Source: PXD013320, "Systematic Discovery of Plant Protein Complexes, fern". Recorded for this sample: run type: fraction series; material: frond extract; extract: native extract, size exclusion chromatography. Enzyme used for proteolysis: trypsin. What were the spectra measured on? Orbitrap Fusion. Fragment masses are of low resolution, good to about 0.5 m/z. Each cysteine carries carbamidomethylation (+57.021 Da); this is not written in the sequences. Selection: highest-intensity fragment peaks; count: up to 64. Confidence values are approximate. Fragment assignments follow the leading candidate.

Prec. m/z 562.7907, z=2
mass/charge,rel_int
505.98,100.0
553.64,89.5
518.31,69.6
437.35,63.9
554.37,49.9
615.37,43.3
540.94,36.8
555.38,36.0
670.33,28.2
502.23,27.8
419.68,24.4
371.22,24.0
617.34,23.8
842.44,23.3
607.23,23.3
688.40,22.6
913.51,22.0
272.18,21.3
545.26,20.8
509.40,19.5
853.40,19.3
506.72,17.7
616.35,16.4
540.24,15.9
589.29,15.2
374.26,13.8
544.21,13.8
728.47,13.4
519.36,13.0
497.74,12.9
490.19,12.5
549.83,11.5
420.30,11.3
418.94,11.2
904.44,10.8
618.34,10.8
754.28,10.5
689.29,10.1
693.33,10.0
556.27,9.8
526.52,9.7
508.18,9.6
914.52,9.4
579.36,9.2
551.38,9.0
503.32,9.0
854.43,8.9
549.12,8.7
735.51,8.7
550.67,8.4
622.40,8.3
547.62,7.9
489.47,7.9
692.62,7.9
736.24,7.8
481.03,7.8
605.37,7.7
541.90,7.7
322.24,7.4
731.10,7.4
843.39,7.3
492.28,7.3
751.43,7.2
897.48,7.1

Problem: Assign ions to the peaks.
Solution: 272.18 -> y2, 371.22 -> y3, 437.35 -> b4, 490.19 -> b5-H2O, 508.18 -> b5, 518.31 -> y4, 519.36 -> y4+i, 553.64 -> prec-H2O(2+), 589.29 -> b6-H2O, 607.23 -> b6, 617.34 -> y5, 618.34 -> y5+i, 688.40 -> y6, 689.29 -> y6+i, 736.24 -> b7-H2O, 754.28 -> b7, 853.40 -> b8, 854.43 -> b8+i, 904.44 -> y8

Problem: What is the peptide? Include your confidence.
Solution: YGSEAVFVPR [0.99]

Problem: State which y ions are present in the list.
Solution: y2, y3, y4, y5, y6 and y8.

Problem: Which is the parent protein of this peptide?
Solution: carotenoid 9,10-dioxygenase (KP509_01G106600, A0A8T2VMP8), residues 536 to 545.

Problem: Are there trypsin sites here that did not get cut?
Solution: Missed cleavages: none.